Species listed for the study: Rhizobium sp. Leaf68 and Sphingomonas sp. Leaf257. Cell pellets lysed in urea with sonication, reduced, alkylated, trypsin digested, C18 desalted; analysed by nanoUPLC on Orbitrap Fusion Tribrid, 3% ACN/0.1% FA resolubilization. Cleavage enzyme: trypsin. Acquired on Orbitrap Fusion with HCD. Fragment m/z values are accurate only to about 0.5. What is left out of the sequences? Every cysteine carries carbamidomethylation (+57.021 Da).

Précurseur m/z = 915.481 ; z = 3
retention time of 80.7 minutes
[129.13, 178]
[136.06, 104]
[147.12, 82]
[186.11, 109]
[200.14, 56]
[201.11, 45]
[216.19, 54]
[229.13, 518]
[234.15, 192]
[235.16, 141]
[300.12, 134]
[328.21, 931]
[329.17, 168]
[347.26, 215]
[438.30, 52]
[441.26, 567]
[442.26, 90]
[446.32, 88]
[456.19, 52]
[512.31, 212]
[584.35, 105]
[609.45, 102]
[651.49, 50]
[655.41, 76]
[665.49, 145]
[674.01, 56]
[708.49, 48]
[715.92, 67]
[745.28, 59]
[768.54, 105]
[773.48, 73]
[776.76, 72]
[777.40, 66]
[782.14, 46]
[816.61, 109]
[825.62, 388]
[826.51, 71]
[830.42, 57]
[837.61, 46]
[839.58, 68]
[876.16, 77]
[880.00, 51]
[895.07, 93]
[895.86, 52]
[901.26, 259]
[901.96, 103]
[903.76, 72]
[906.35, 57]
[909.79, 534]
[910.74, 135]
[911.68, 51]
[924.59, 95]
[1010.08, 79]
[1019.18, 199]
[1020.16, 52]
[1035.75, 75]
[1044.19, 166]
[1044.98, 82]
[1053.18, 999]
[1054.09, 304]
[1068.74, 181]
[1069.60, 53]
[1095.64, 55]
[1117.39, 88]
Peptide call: (+43.01)-GQVLAKPGSITPHTDFQSEVYVLSK
Chance of being right: 0.90
Mods: carbamylation on the N-terminus
Formula: C123H194N32O39
Calculated monoisotopic mass: 2743.4181 Da
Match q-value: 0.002
Protein match: Elongation factor Tu (tuf, A0A147J9N6)
Protein positions: 293-317
Measured neutral mass: 2743.421 Da
Order not fixed by the main ion series: G1-Q2, P7-I10, P12-H13, F16-Q17
Assignments: 147.12 y1+, 234.15 y2+, 347.26 y3+, 446.32 y4+, 609.45 y5+, 837.61 y7+, 924.59 y8+, 825.62 y14++, 584.35 y15+++, 1053.18 y19++, 1117.39 y20++, 229.13 b2+, 328.21 b3+, 441.26 b4+, 512.31 b5+, 1095.64 b11+, 665.49 b13++, 715.92 b14++, 773.48 b15++, 1019.18 b19++, 1068.74 b20++, 129.13 y1-H2O+, 216.19 y2-H2O+, 816.61 y14-H2O++, 1044.19 y19-H2O++, 901.96 b17-H2O++, 1010.08 b19-H2O++, 300.12 a3+, 909.79 prec-H2O+++, 136.06 immonium Y, 442.26 b4+ isotope